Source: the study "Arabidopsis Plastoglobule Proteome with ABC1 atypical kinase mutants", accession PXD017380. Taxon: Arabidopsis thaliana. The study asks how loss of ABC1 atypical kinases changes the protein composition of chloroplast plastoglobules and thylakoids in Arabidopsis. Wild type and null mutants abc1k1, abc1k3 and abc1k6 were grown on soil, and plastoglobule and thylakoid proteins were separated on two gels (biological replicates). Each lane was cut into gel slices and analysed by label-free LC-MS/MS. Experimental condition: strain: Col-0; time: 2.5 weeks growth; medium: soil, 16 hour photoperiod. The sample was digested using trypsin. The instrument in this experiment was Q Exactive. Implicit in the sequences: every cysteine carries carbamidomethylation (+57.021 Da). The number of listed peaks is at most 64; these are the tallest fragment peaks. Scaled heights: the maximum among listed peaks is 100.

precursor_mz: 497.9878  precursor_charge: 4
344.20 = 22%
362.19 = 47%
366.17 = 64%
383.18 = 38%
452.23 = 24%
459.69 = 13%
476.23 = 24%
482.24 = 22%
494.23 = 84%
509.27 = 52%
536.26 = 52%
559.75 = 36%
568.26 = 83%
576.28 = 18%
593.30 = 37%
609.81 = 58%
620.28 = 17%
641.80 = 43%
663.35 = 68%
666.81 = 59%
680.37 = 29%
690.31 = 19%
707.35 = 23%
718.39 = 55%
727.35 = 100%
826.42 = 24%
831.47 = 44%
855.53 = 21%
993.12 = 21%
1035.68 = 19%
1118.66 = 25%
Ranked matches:
  LDHQVNFGDHVAM[+15.9949]FGSAK [99%]
Modified residues: oxidation on M13
Formula: C87H129N25O27S
Theoretical neutral mass: 1987.9210 Da
Mass error: +0.5 ppm
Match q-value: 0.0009
Residues whose order the peaks leave open: L1-H3, G8-D9, A12-M13, F14-K18
Assigned peaks:
m/z 727.35: y7
m/z 494.23: b4
m/z 568.26: y11^2
m/z 366.17: b3
m/z 509.27: y5
m/z 536.26: y11-CH4SO^2
m/z 641.80: y12^2
m/z 593.30: b5
m/z 559.75: y11-NH3^2
m/z 476.23: b4-H2O
m/z 826.42: y8
m/z 707.35: b6
m/z 482.24: y9^2
m/z 344.20: y4-H2O
m/z 690.31: b6-NH3
m/z 576.28: b5-NH3